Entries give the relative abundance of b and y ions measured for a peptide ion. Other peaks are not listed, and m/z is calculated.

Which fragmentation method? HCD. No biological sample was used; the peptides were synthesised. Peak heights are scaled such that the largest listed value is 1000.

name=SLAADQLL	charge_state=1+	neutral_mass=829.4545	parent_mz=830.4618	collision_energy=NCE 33
[132.1019, 140] <y_1>
[201.1234, 710] <b_2>
[245.1860, 110] <y_2>
[272.1605, 1000] <b_3>
[343.1976, 320] <b_4>
[373.2445, 60] <y_3>
[458.2245, 390] <b_5>
[488.2715, 20] <y_4>
[586.2831, 310] <b_6>
[699.3672, 210] <b_7>

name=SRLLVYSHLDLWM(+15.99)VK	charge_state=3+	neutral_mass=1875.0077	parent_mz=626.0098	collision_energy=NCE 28
[147.1128, 375] <y_1>
[246.1812, 125] <y_2>
[478.7693, 1000] <b_8²⁺>
[529.2786, 250] <y_8²⁺>
[535.3113, 375] <b_9²⁺>
[569.3770, 250] <b_5>
[579.2960, 250] <y_4>
[592.8248, 875] <b_10²⁺>
[649.3668, 375] <b_11²⁺>
[692.3800, 250] <y_5>
[732.4403, 250] <b_6>
[742.4064, 250] <b_12²⁺>
[807.4069, 750] <y_6>
[815.9241, 500] <b_13²⁺>
[816.9445, 250] <y_13²⁺>
[819.4723, 750] <b_7>
[865.4584, 125] <b_14²⁺>
[920.4910, 625] <y_7>
[956.5312, 250] <b_8>

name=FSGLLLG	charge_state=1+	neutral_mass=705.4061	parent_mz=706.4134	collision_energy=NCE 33
[189.1234, 80] <y_2>
[235.1077, 160] <b_2>
[292.1292, 680] <b_3>
[405.2133, 1000] <b_4>
[518.2973, 610] <b_5>
[631.3813, 90] <b_6>

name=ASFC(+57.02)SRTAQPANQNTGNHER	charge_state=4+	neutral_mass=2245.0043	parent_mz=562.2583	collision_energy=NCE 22
[159.0764, 135] <b_2>
[405.6818, 14] <b_7²⁺>
[413.1938, 216] <y_11³⁺>
[414.1914, 14] <y_7²⁺>
[441.2003, 41] <b_8²⁺>
[455.8800, 14] <y_12³⁺>
[466.1755, 27] <b_4>
[505.2296, 311] <b_9²⁺>
[535.2421, 68] <y_9²⁺>
[553.7560, 81] <b_10²⁺>
[565.2753, 41] <y_15³⁺>
[570.7607, 41] <y_10²⁺>
[589.2746, 27] <b_11²⁺>
[594.2859, 270] <y_16³⁺>
[612.2849, 27] <y_5>
[619.2870, 1000] <y_11²⁺>
[647.6295, 541] <y_17³⁺>
[648.2906, 297] <b_18³⁺>
[683.3163, 81] <y_12²⁺>
[691.3048, 54] <b_19³⁺>
[696.6523, 635] <y_18³⁺>
[709.3086, 14] <b_6>
[718.8349, 27] <y_13²⁺>
[725.6630, 176] <y_19³⁺>
[827.3754, 14] <y_7>
[881.3934, 54] <b_8>
[1009.4520, 68] <b_9>

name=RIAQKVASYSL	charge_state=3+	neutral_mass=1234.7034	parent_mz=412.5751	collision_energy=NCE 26
[132.1019, 1000] <y_1>
[219.1339, 460] <y_2>
[270.1924, 60] <b_2>
[341.2296, 160] <b_3>
[348.7294, 140] <b_6²⁺>
[384.2480, 70] <b_7²⁺>
[427.7640, 130] <b_8²⁺>
[469.2881, 330] <b_4>
[509.2956, 140] <b_9²⁺>
[552.8116, 150] <b_10²⁺>
[597.3831, 90] <b_5>
[696.4515, 90] <b_6>
[767.4886, 60] <b_7>
[854.5207, 80] <b_8>

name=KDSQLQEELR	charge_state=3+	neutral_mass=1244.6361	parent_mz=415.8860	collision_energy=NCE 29
[175.1190, 290] <y_1>
[230.1135, 40] <b_4²⁺>
[244.1292, 140] <b_2>
[286.6556, 20] <b_5²⁺>
[288.2030, 470] <y_2>
[331.1612, 80] <b_3>
[415.2061, 20] <b_7²⁺>
[417.2456, 330] <y_3>
[459.2198, 460] <b_4>
[546.2882, 1000] <y_4>
[572.3038, 240] <b_5>
[674.3468, 380] <y_5>
[700.3624, 20] <b_6>
[787.4308, 20] <y_6>

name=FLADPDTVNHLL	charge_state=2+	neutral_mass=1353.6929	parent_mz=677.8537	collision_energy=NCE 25
[132.1019, 20] <y_1>
[245.1860, 20] <y_2>
[261.1598, 750] <b_2>
[332.1969, 180] <b_3>
[382.2449, 30] <y_3>
[447.2238, 430] <b_4>
[454.7455, 170] <y_8²⁺>
[496.2878, 80] <y_4>
[512.2589, 50] <y_9²⁺>
[547.7775, 30] <y_10²⁺>
[555.7643, 70] <b_10²⁺>
[595.3562, 30] <y_5>
[604.3195, 50] <y_11²⁺>
[612.3064, 100] <b_11²⁺>
[659.3035, 20] <b_6>
[696.4039, 60] <y_6>
[760.3512, 20] <b_7>
[811.4308, 30] <y_7>
[859.4196, 20] <b_8>
[908.4836, 1000] <y_8>
[973.4625, 20] <b_9>
[1023.5106, 340] <y_9>
[1094.5476, 980] <y_10>
[1110.5215, 30] <b_10>
[1207.6317, 40] <y_11>

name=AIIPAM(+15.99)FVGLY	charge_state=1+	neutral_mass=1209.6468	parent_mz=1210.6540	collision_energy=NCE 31
[182.0812, 100] <y_1>
[185.1284, 650] <b_2>
[295.1652, 100] <y_2>
[298.2125, 550] <b_3>
[352.1867, 100] <y_3>
[395.2653, 283] <b_4>
[451.2551, 150] <y_4>
[466.3024, 250] <b_5>
[598.3235, 150] <y_5>
[613.3378, 350] <b_6>
[745.3589, 133] <y_6>
[760.4062, 400] <b_7>
[859.4746, 200] <b_8>
[913.4488, 1000] <y_8>
[916.4961, 367] <b_9>
[1026.5328, 167] <y_9>
[1029.5802, 67] <b_10>

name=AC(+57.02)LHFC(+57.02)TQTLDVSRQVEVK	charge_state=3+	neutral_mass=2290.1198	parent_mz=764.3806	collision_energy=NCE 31
[147.1128, 768] <y_1>
[232.0750, 674] <b_2>
[246.1812, 1000] <y_2>
[345.1591, 116] <b_3>
[375.2238, 93] <y_3>
[472.7798, 256] <y_8²⁺>
[474.2922, 23] <y_4>
[482.2180, 582] <b_4>
[509.7153, 70] <b_8²⁺>
[560.2391, 47] <b_9²⁺>
[586.8353, 70] <y_10²⁺>
[629.2864, 256] <b_5>
[637.3591, 23] <y_11²⁺>
[674.2947, 70] <b_11²⁺>
[701.3884, 70] <y_12²⁺>
[751.9123, 93] <y_13²⁺>
[789.3171, 140] <b_6>
[831.9276, 442] <y_14²⁺>
[890.3647, 93] <b_7>
[905.4618, 744] <y_15²⁺>
[909.4247, 209] <b_15²⁺>
[944.5524, 186] <y_8>
[958.9589, 209] <b_16²⁺>
[973.9913, 512] <y_16²⁺>
[1018.4233, 116] <b_8>
[1023.4802, 977] <b_17²⁺>
[1030.5333, 256] <y_17²⁺>
[1059.5793, 302] <y_9>
[1073.0144, 163] <b_18²⁺>
[1119.4711, 93] <b_9>
[1172.6633, 116] <y_10>
[1273.7111, 116] <y_11>
[1347.5820, 70] <b_11>

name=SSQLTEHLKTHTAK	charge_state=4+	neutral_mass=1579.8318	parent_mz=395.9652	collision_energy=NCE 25
[147.1128, 186] <y_1>
[175.0713, 349] <b_2>
[218.1499, 47] <y_2>
[279.1557, 47] <y_5²⁺>
[303.1299, 47] <b_3>
[312.5189, 70] <y_8³⁺>
[319.1976, 93] <y_3>
[343.2032, 47] <y_6²⁺>
[389.2156, 372] <y_10³⁺>
[399.7452, 116] <y_7²⁺>
[426.9103, 558] <y_11³⁺>
[468.2747, 326] <y_8²⁺>
[469.5965, 93] <y_12³⁺>
[498.6072, 140] <y_13³⁺>
[532.7960, 233] <y_9²⁺>
[557.3042, 140] <y_5>
[583.3198, 1000] <y_10²⁺>
[639.8619, 791] <y_11²⁺>
[685.3992, 93] <y_6>
[798.4832, 70] <y_7>

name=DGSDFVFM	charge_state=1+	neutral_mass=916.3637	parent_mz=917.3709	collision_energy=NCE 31
[150.0583, 30] <y_1>
[173.0557, 100] <b_2>
[260.0877, 280] <b_3>
[297.1267, 250] <y_2>
[375.1147, 860] <b_4>
[396.1952, 10] <y_3>
[522.1830, 1000] <b_5>
[621.2515, 250] <b_6>
[768.3199, 30] <b_7>

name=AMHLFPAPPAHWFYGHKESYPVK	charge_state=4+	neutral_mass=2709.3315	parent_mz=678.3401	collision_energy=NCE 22
[600.2963, 20] <b_5>
[648.3248, 30] <y_16³⁺>
[672.0038, 10] <y_17³⁺>
[678.8372, 1000] <b_12²⁺>
[704.3548, 30] <y_18³⁺>
[753.3776, 20] <y_19³⁺>
[768.3862, 10] <b_7>